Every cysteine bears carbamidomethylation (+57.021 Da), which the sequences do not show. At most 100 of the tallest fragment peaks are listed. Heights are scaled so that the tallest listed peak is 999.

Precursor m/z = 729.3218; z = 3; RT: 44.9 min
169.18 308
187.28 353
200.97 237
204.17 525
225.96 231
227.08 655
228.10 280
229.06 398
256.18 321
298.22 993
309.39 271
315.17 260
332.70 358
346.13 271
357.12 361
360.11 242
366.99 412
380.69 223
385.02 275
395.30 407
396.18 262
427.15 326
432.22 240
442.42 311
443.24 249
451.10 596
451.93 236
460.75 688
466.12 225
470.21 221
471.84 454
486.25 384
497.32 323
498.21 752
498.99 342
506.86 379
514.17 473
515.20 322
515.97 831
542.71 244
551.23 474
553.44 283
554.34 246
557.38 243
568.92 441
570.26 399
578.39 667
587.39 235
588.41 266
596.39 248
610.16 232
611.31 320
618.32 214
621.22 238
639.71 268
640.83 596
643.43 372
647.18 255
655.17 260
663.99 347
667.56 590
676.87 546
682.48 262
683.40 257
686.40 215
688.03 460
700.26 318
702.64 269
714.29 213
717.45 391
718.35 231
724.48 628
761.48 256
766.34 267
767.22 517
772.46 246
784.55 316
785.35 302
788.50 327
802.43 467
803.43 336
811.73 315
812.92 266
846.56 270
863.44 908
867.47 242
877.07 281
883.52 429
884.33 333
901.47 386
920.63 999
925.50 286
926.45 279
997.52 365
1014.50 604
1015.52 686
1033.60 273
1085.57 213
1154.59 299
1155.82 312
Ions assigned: 204.17 is y2 +NA; 717.45 is y7; 788.50 is y8 +A; 1014.50 is y10 +PE; 1085.57 is y11 +A; 587.39 is b7; 802.43 is b9 +SQ; 901.47 is b10 +V; 515.97 is b11++ +E; 551.23 is b12++ +A; 315.17 is y3-H2O; 1154.59 is b13-H2O; 718.35 is y7 13C
Peptide candidates:
1. ENGSAGASQVEAAPEAPASEENA, probability 90%
Mods: none; Molecular formula: C87H136N26O40; Calculated mass: 2184.9407 Da; Mass error: +1.3 ppm; Intensity explained: 14%; Cleavages seen: 9 of 22; Order not fixed by the main ion series: E1-A7, S8-Q9, P14-E15, P17-E21, N22-A23

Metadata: The biological material was derived from Methylorubrum extorquens PA1. Sample details: strain: PA1; material: bacterial cells. Proteolytic enzyme: trypsin. Setup: Orbitrap Fusion, HCD. Expect fragment mass errors of up to 0.5 m/z.